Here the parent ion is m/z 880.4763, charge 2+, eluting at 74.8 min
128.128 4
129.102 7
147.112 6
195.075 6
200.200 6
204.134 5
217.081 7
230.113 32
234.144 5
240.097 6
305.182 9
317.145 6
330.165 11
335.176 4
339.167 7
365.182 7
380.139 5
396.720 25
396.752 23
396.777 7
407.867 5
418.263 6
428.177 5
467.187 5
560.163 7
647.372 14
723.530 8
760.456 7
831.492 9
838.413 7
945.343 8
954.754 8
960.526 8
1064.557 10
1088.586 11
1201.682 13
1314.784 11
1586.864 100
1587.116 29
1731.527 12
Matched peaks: 147.112 -> y1 +K | 204.134 -> y2 +G | 305.182 -> y3 +T | 418.263 -> y4 +I | 647.372 -> y6 +TQ | 760.456 -> y7 +L | 831.492 -> y8 +A | 960.526 -> y9 +E | 1088.586 -> y10 +Q | 1201.682 -> y11 +L | 230.113 -> b2 +TQ | 317.145 -> b3 +S | 129.102 -> y1-H2O | 428.177 -> b4-H2O | 330.165 -> internal SEL
Candidate peptides:
- TQSELLQEALTQITGK (confidence 0.99)
Modified residues: none
Molecular formula: C75H130N20O28
Calculated mass: 1758.9363 Da
Precursor error: +1.0 ppm
Matched intensity: 32%
Bonds covered: 12 of 15
Measured neutral mass: 1758.938 Da

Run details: This sample is of Schistosoma mansoni origin. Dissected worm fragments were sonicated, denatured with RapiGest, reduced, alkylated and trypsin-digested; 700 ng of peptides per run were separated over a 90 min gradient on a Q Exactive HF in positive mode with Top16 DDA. Recorded for this sample: material: esophageal fragment of adult worm; time: adult, 45 days after mouse infection. Peptides were produced with trypsin as the protease. The measurements were made on Q Exactive HF.